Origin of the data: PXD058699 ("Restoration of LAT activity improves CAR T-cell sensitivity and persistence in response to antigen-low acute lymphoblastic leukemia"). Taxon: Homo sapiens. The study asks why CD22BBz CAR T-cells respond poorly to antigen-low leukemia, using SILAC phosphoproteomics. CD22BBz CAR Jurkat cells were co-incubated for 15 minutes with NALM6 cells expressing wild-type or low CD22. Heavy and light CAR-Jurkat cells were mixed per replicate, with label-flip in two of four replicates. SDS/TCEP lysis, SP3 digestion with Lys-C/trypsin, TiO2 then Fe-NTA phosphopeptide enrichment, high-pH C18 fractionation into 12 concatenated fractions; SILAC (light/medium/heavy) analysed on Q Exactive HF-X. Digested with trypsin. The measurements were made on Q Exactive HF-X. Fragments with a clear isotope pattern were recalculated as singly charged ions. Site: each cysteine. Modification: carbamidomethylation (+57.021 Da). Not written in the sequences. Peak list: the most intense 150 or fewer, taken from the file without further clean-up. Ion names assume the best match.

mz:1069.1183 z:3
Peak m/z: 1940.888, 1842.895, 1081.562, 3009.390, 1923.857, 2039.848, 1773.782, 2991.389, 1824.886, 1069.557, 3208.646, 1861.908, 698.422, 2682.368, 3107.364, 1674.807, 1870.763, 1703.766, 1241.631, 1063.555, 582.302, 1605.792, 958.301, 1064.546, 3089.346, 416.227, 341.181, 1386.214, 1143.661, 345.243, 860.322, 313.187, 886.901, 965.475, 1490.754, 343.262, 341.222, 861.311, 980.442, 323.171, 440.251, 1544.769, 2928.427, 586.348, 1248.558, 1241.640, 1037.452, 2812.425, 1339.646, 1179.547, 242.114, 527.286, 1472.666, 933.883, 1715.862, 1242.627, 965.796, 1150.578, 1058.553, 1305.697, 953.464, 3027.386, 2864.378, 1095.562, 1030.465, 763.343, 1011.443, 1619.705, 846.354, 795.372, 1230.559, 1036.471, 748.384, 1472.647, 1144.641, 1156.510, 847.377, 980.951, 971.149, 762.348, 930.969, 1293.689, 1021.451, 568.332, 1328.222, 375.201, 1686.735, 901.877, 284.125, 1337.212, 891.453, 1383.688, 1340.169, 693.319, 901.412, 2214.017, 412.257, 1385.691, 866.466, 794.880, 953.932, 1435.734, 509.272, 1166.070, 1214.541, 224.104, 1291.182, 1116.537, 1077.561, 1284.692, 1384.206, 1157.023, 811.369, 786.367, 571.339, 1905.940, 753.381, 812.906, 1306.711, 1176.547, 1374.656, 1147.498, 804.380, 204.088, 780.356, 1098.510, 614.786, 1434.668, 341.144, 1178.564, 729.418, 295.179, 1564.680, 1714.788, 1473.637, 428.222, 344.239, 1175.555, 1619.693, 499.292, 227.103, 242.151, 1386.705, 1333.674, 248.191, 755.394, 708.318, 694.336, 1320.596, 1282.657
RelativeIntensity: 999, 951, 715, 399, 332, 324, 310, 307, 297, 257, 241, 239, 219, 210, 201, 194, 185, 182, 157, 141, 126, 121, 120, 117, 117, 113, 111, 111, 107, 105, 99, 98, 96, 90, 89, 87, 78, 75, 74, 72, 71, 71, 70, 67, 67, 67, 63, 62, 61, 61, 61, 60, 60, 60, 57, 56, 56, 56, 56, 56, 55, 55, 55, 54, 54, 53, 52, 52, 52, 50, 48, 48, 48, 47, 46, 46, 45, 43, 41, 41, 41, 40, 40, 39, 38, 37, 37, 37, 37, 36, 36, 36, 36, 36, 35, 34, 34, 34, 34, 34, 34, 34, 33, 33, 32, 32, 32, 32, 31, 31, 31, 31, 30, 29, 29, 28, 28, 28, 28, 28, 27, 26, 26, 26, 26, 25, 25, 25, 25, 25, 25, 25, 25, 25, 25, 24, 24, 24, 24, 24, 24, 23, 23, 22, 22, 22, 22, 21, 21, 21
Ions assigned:
- y3, 375.20
- y6, 698.42
- y11, 1241.63
- b4, 416.23
- y11-H3PO4, 1143.66
- y15-H2O 2+, 804.38
- y22-H3PO4 2+, 1214.54
- b3-H2O, 242.11
- b6-H3PO4, 582.30
- b8-H3PO4, 846.35
- b11-H3PO4 2+, 614.79
- b15-NH3 2+, 861.31
- b17-H3PO4 2+, 933.88
- p-H3PO4 3+, 1036.47
- y11 isotope, 1242.63
Proposed sequence: SATRPS[+79.9663]PS[+79.9663]PERSS[+79.9663]TGPEPPAPT[+79.9663]PLLAER
Match confidence: 15%
Other contenders: SATRPS[+79.9663]PS[+79.9663]PERSST[+79.9663]GPEPPAPT[+79.9663]PLLAER, probability 15%; SATRPS[+79.9663]PS[+79.9663]PERS[+79.9663]STGPEPPAPT[+79.9663]PLLAER, probability 15%
Measured neutral mass: 3204.333 Da